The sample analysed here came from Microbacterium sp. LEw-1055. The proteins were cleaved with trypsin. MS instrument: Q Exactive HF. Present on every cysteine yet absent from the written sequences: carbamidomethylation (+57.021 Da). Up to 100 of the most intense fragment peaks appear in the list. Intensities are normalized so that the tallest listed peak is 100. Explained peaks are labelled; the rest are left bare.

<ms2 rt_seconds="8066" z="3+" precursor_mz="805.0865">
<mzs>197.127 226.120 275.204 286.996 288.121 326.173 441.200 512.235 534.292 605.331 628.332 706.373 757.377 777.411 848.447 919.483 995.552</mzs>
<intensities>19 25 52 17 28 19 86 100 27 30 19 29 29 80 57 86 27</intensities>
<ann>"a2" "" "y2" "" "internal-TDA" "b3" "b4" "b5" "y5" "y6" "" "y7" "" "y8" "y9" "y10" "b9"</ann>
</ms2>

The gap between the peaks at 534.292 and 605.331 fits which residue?
The distance between the peaks is 71.039, which fits the residue mass of alanine (A), 71.037.

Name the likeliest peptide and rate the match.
{"(-17.03)-QLTDAIEKLEQELAAATASGDKK": "99%"}

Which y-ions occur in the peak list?
y2, y5, y6, y7, y8, y9 and y10.